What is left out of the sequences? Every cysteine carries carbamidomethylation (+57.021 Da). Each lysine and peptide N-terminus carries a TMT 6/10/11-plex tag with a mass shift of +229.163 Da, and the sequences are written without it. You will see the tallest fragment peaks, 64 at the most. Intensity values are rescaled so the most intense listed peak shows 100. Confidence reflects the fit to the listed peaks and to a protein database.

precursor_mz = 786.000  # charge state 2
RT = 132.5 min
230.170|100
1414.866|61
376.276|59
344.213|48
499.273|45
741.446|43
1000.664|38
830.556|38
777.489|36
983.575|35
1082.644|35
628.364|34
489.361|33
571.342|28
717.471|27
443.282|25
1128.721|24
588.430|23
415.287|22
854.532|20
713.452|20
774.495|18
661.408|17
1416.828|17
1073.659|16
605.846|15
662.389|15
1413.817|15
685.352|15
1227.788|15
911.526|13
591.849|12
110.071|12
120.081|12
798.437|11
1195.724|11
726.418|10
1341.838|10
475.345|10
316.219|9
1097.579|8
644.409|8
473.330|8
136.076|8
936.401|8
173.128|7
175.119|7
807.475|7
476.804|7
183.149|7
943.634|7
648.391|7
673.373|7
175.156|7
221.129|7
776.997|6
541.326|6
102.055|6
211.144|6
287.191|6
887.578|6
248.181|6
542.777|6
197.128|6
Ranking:
  NVQGIIEVLK | confident, 99%
Modifications: only the fixed ones
Molecular formula: C66[13C]8H129N15[15N]2O19
Theoretical neutral mass: 1569.9860 Da
Backbone bonds with an ion: 9 of 9
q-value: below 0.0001
From protein: PROP1-like PPR domain-containing protein (LRPPRC, A0ABI7XU63)
Protein positions: 454-463
Species: Felis catus
Stretches of unproven order: none
Marked peaks: 102.06 imm. E, 230.17 tag ion, 316.22 a1, 344.21 b1, 376.28 y1, 415.29 a2, 443.28 b2, 489.36 y2, 571.34 b3, 588.43 y3, 628.36 b4, 713.45 a5, 717.47 y4, 741.45 b5, 777.00 precursor-H2O++, 777.49 precursor-NH3++, 830.56 y5, 854.53 b6, 943.63 y6, 983.58 b7, 1000.66 y7, 1082.64 b8, 1128.72 y8, 1195.72 b9, 1227.79 y9

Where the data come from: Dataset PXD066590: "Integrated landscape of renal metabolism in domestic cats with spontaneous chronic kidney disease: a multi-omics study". The sample originates from Felis catus. The sample: material: kidney medulla. Digested with trypsin. Run on Orbitrap Fusion Lumos.